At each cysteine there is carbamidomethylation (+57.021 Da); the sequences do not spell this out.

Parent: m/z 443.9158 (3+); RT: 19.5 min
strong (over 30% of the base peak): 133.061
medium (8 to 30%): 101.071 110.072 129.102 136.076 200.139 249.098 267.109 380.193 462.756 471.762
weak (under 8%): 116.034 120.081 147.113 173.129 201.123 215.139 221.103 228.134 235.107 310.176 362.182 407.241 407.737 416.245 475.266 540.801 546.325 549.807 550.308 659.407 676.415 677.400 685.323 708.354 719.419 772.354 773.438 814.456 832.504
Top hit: EHILLAHQVGVN, probability 99%
Formula: C59H96N18O17
Calculated monoisotopic mass: 1328.7201 Da
Mass error: +4.1 ppm
Explained intensity: 74%
Bond coverage: 7 of 11
From protein: Elongation factor Tu (tuf, L7VVM9)
Protein's organism: Thermoclostridium stercorarium
Measured neutral mass: 1328.726 Da
Order not fixed by the main ion series: E1-H2, L4-A6, V9-G10
Assignments: 101.071 = immonium Q, 110.072 = immonium H, 116.034 = y(1)-NH3, 133.061 = y(1), 200.139 = QV-CO internal, 228.134 = QV internal, 249.098 = b(2)-H2O, 267.109 = b(2), 362.182 = b(3)-H2O, 380.193 = b(3), 407.737 = b(7)^2, 462.756 = b(8)-H2O^2, 471.762 = b(8)^2, 475.266 = b(4)-H2O, 540.801 = b(10)-H2O^2, 549.807 = b(10)^2, 550.308 = b(10)^2 isotope, 677.400 = b(6), 814.456 = b(7)

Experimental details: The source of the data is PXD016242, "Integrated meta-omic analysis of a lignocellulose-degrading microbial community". Sample conditions: organism: SEM1b microbial consortium (Ruminiclostridium thermocellum, Coprothermobacter proteolyticus, Methanothermobacter thermautotrophicus and others); material: cells from culture; medium: spruce cellulose medium; time: 38 h. Cleaved with trypsin. Acquisition: HCD on Q Exactive.